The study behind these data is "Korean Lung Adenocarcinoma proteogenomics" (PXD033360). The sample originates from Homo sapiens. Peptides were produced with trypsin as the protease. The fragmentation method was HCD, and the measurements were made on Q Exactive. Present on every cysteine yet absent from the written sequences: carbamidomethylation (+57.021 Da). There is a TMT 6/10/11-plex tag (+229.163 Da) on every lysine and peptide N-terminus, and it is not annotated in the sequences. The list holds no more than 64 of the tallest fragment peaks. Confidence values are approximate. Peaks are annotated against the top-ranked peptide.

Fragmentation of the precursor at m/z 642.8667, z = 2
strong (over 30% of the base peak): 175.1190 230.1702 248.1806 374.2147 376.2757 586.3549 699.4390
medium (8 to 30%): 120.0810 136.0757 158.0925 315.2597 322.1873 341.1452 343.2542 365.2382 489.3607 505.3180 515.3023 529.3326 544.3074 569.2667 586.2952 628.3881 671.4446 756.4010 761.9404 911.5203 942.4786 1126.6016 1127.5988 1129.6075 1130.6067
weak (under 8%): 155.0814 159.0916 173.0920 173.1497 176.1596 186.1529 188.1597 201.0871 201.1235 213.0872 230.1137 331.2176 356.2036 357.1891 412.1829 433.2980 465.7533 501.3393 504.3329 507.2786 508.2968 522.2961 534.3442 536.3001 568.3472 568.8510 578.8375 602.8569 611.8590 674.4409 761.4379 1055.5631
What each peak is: 175.1190 y1 +R; 374.2147 y3 +QA; 586.2952 y5 +PD; 756.4010 y7 +GI; 942.4786 y8 +W; 343.2542 b1 +L; 529.3326 b2 +W; 586.3549 b3 +G; 699.4390 b4 +I; 911.5203 b6 +PD; 158.0925 y1-NH3; 356.2036 y3-H2O; 357.1891 y3-NH3; 569.2667 y5-NH3; 568.3472 b3-H2O; 315.2597 a1; 501.3393 a2; 671.4446 a4; 341.1452 internal-PDQ; 412.1829 internal-PDQA; 159.0916 imm(W); 230.1702 whole tag
Rank 1: LWGIPDQAR (confidence 99%)
Mass error: -0.0 ppm
Bonds covered: 6 of 8
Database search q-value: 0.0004
Source protein: Cap-specific mRNA (nucleoside-2'-O-)-methyltransferase 1 (CMTR1, Q8N1G2)
Species: Homo sapiens
Order not fixed by the main ion series: P5-D6, Q7-A8